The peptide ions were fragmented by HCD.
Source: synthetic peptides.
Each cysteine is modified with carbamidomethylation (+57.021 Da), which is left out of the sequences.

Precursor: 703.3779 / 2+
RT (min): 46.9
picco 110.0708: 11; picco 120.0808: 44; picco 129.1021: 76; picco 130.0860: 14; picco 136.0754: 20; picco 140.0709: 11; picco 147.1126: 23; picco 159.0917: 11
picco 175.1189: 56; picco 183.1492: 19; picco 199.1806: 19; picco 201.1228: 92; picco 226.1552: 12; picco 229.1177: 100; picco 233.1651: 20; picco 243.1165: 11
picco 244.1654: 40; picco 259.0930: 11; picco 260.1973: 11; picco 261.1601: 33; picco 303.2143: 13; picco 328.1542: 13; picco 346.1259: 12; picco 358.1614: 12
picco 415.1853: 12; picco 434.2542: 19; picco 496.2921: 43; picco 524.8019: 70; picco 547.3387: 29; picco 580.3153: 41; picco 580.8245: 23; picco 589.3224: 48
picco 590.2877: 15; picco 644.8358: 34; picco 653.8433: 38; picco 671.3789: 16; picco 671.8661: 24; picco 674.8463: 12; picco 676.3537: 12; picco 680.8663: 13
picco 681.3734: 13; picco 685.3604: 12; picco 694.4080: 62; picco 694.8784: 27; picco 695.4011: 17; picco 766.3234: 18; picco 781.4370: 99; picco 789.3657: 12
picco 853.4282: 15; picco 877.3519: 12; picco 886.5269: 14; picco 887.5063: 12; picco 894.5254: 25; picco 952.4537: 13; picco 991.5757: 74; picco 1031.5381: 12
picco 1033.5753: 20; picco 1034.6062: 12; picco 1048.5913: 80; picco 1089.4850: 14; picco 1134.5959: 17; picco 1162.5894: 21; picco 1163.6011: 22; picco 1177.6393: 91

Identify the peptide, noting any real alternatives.
1. VEEGPLSFLMKR: very high, 99%

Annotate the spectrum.
| m/z | ion |
|---|---|
| 120.0808 | Imm-F |
| 175.1189 | y1 |
| 201.1228 | a2 |
| 229.1177 | b2 |
| 233.1651 | internal-FL-CO |
| 259.0930 | internal-EE |
| 261.1601 | internal-FL |
| 303.2143 | y2 |
| 358.1614 | b3 |
| 415.1853 | b4 |
| 434.2542 | y3 |
| 496.2921 | y8 2+ |
| 524.8019 | y9 2+ |
| 547.3387 | y4 |
| 580.3153 | y10-H2O 2+ |
| 589.3224 | y10 2+ |
| 644.8358 | y11-H2O 2+ |
| 653.8433 | y11 2+ |
| 694.4080 | y5 |
| 781.4370 | y6 |
| 894.5254 | y7 |
| 991.5757 | y8 |
| 1048.5913 | y9 |
| 1177.6393 | y10 |

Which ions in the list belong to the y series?
y1, y2, y3, y4, y5, y6, y7, y8, y9, y10 and y11.

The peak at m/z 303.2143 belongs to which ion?
m/z 303.2143: y2, the last 2 residues (KR), charge 1+.